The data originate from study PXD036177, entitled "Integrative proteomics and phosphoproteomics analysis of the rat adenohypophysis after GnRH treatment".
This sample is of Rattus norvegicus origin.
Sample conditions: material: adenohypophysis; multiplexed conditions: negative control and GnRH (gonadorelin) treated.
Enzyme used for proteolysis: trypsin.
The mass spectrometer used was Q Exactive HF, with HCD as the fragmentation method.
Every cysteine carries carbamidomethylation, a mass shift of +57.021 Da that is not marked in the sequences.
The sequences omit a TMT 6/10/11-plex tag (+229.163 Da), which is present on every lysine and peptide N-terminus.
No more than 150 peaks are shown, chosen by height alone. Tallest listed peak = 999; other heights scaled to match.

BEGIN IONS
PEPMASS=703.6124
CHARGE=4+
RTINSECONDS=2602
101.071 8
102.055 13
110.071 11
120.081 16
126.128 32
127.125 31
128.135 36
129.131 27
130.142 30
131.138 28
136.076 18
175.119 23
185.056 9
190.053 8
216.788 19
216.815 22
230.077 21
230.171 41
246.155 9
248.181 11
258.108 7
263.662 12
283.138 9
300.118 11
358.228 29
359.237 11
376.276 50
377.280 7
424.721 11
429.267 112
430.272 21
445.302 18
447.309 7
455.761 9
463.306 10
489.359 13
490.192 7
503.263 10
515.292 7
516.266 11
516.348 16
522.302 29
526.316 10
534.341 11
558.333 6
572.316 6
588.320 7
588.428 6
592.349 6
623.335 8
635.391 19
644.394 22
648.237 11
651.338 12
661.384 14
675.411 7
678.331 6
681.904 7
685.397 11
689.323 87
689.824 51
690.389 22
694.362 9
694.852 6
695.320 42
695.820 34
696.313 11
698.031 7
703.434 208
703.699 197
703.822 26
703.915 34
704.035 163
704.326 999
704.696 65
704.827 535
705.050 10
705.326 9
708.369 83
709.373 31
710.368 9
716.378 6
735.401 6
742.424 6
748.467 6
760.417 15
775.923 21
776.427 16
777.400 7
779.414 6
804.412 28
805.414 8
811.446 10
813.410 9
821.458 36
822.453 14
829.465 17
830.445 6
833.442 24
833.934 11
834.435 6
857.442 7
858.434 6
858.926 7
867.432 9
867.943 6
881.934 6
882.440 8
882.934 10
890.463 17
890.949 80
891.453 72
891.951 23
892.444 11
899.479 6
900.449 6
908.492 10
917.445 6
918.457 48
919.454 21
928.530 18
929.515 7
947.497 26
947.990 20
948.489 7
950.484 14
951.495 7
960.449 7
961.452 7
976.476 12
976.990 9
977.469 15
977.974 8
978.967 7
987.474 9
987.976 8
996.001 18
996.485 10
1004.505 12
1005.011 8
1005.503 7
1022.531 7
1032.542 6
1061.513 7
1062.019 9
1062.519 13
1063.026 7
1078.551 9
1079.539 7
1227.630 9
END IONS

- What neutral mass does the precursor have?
  The expression (m/z − 1.00728) × 4 evaluates to 2810.420 Da.

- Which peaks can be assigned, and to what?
  175.119,y1
246.155,y2
359.237,y3
522.302,y4
651.338,y5
708.369,y6
821.458,y7
950.484,y8
1078.551,y9
775.923,y11++
833.442,y12++
890.949,y13++
947.497,y14++
1004.505,y15++
358.228,b1
429.267,b2
526.316,b3
804.412,b5
918.457,b6
867.432,b11++
996.001,b13++
1061.513,y9-NH3
881.934,y13-H2O++
882.440,y13-NH3++
900.449,b6-H2O
858.434,b11-H2O++
987.474,b13-NH3++
890.463,a6
230.077,DN internal
258.108,QE internal
490.192,PYDN internal
588.320,N(deam)DK internal
716.378,DKDQ internal
101.071,immonium Q
102.055,immonium E
136.076,immonium Y
230.171,whole tag
126.128,reporter ion
127.125,reporter ion
128.135,reporter ion
129.131,reporter ion
130.142,reporter ion
131.138,reporter ion
430.272,b2 M+1
709.373,y6 M+1
776.427,y11++ M+1
805.414,b5 M+1
882.934,y13-NH3++ M+1
891.453,y13++ M+1
891.951,y13++ M+2
919.454,b6 M+1
951.495,y8 M+1
987.976,b13-NH3++ M+1
1005.011,y15++ M+1

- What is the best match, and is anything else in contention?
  {"QAPYDNLN(deam)DKDQELGEYLAR": "near certain"}

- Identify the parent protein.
  Secretogranin-2 (Scg2, P10362), residues 493 to 512.